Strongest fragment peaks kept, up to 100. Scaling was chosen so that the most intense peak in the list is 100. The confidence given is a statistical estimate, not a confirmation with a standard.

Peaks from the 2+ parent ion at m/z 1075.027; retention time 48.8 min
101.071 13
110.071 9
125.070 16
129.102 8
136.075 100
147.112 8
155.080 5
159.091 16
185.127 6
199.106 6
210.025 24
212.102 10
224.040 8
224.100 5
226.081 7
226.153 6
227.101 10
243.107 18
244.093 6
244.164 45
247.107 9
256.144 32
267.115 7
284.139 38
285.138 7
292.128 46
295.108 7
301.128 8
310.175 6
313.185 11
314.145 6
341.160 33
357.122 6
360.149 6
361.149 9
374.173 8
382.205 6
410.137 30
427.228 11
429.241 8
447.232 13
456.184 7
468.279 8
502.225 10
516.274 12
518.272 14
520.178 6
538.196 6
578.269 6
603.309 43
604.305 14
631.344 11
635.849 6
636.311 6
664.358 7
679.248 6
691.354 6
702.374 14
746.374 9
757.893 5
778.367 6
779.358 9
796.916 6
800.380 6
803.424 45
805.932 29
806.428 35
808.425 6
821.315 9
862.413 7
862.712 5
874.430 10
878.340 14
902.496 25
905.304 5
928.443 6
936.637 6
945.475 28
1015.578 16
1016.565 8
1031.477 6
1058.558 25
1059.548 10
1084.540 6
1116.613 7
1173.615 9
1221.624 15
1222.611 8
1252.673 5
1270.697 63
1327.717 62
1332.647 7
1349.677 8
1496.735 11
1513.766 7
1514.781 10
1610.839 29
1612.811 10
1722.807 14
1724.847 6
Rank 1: IAQNPEFQYIAQDIAHYK (probable, 90%)
Calculated mass: 2148.0640 Da | Share of listed intensity explained: 25% | Cleavages seen: 15 of 17 | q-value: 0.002 | Stretches of unproven order: I1-A2, P5-E6
Fragment matches: 101.07 (immonium Q), 110.07 (immonium H), 129.10 (y1-H2O), 136.08 (immonium Y), 147.11 (y1), 185.13 (b2), 310.18 (y2), 313.19 (b3), 314.15 (internal AQN), 427.23 (b4), 447.23 (y3), 502.23 (internal PEFQ), 518.27 (y4), 631.34 (y5), 746.37 (y6), 778.37 (internal PEFQYI), 800.38 (b7), 874.43 (y7), 928.44 (b8), 945.48 (y8), 1058.56 (y9), 1221.62 (y10), 1332.65 (y11-NH3), 1349.68 (y11), 1496.74 (y12)

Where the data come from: Enzyme: trypsin. Measured on Q Exactive HF.